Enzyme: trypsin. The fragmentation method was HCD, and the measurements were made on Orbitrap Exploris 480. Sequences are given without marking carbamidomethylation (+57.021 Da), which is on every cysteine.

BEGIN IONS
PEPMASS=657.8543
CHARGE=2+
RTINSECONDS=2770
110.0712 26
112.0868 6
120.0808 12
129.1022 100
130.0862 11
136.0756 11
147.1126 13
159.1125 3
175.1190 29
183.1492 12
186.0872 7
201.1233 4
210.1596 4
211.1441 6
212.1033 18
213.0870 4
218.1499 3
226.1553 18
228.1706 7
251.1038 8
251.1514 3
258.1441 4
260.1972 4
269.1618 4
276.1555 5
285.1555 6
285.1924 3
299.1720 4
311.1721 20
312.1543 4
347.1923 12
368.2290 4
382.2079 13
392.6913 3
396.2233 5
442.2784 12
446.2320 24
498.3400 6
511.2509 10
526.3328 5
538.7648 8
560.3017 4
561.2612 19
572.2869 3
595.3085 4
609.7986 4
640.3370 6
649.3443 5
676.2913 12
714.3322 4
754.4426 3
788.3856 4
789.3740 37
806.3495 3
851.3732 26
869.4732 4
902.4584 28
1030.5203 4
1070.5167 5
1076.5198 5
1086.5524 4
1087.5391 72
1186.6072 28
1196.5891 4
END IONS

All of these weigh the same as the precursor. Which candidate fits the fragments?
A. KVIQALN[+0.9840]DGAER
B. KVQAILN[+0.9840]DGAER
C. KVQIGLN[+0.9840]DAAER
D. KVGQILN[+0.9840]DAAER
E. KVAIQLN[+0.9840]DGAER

Best fit: D

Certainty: confident
Matched peaks: imm(R-NH3) = 112.0868, y1 = 175.1190, b2-H2O = 210.1596, b2-NH3 = 211.1441, b2 = 228.1706, int(VGQ) = 285.1555, b3 = 285.1924, int(GQI) = 299.1720, b4-NH3 = 396.2233, y4 = 446.2320, a5 = 498.3400, b5 = 526.3328, y5 = 561.2612, parent-NH3²⁺ = 649.3443, y6 = 676.2913, b7 = 754.4426, y7 = 789.3740, b8 = 869.4732, y8 = 902.4584, y9 = 1030.5203, y10-NH3 = 1070.5167, y10 = 1087.5391, y11 = 1186.6072